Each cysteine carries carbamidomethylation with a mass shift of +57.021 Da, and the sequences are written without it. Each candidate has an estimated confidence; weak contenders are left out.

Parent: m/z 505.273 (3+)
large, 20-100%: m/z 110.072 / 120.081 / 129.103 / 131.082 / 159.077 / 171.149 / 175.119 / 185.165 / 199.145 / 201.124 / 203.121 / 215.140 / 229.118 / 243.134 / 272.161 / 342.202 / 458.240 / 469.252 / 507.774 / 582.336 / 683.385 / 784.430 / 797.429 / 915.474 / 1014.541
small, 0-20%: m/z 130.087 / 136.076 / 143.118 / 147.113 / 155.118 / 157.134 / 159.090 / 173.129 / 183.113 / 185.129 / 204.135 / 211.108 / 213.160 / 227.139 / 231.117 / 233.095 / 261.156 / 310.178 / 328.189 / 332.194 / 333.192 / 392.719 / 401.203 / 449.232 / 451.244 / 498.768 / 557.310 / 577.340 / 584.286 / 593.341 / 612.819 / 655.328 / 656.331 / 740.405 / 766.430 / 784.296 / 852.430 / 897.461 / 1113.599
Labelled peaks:
y1 +K 147.113
y2 +G 204.135
y3 +G 261.156
y3^2 131.082
y4 +A 332.194
y5 +H 469.252
y6 +L 582.336
y7 +T 683.385
y8 +T 784.430
y8^2 392.719
y9 +M 915.474
y9^2 458.240
y10 +V 1014.541
y10^2 507.774
y11^2 +V 557.310
b2 +SA 159.077
b3 +L 272.161
b4 +E 401.203
y1-H2O 129.103
y1-NH3 130.087
y7-H2O^2 333.192
y9-H2O 897.461
y9-H2O^2 449.232
y10-H2O^2 498.768
y12-H2O^2 612.819
int. AL-CO 157.134
int. VV-CO 171.149
int. AL 185.129
int. VV 199.145
int. EV-CO 201.124
int. VM-CO 203.121
int. EV-H2O 211.108
int. TL 215.140
int. EV 229.118
int. VM 231.117
int. MT 233.095
int. LE 243.134
int. EVV-H2O 310.178
int. EVV 328.189
int. LEV 342.202
imm H 110.072
Sequences that fit:
  SALEVVMTTLHAGGK - 99%
PTMs: none; Backbone bonds with an ion: 13 of 14; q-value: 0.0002; Protein: DNA topoisomerase 4 subunit B (parE, A0ABX6EEW4); Measured neutral mass: 1512.797 Da

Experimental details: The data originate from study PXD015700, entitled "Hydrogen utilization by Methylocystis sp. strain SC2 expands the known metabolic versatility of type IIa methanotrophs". The sample is from Methylocystis hydrogenophila. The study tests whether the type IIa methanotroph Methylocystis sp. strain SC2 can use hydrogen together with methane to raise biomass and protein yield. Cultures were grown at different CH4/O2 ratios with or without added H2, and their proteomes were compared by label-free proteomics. The sample: strain: SC2; material: cells. Digestion enzyme: trypsin. Spectra from Q Exactive.